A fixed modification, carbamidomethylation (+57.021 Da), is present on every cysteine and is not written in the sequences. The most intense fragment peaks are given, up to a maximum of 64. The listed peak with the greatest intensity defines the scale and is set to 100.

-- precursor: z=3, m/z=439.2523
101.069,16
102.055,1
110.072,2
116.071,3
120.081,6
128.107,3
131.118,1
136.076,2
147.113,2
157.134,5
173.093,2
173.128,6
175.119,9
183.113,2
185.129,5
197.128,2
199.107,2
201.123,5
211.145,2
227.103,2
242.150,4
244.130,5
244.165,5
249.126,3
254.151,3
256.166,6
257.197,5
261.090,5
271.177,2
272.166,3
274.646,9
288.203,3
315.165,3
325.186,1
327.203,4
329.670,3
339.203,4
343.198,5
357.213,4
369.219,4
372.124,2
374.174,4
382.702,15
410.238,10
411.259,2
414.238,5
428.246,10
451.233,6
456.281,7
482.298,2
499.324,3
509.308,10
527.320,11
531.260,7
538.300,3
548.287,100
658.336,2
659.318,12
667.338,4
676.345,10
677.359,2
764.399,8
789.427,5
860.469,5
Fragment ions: 157.134 -> AL-CO internal, 173.093 -> TA internal, 173.128 -> a2, 175.119 -> y1, 183.113 -> b2-H2O, 185.129 -> AL internal, 201.123 -> b2, 242.150 -> LQ internal, 244.130 -> TAA internal, 244.165 -> a3, 254.151 -> b3-H2O, 256.166 -> AAL internal, 261.090 -> PM[Dioxidation] internal, 271.177 -> y2-NH3, 274.646 -> y4^2, 288.203 -> y2, 325.186 -> b4-H2O, 327.203 -> AALA internal, 339.203 -> LQP internal, 343.198 -> b4, 357.213 -> TAAL internal, 374.174 -> PM[Dioxidation]I internal, 410.238 -> ALQP internal, 451.233 -> y3, 456.281 -> b5, 499.324 -> a6, 509.308 -> b6-H2O, 527.320 -> b6, 531.260 -> y4-NH3, 548.287 -> y4, 659.318 -> y5-NH3, 676.345 -> y5, 789.427 -> y6, 860.469 -> y7
Shortlist:
  VTAALALQPM[Dioxidation]IR (0.90)
Modified residues: dioxidation on M10
Bonds covered: 9 of 11
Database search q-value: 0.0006
Organism: Sordaria macrospora
Precursor neutral mass: 1314.735 Da

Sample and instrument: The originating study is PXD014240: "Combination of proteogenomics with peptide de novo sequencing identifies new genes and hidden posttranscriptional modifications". The sample comes from Sordaria macrospora. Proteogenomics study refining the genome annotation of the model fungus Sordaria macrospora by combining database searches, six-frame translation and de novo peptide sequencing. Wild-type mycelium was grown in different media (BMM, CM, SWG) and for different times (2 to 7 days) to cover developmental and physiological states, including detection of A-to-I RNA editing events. Conditions of this sample: strain: R19027 (wild type); genotype: wild type; genome: PRJNA391581; material: mycelium; time: 7 days; medium: BMM liquid medium; method: trypsin digestion, pH 8. Proteins were proteolysed with trypsin.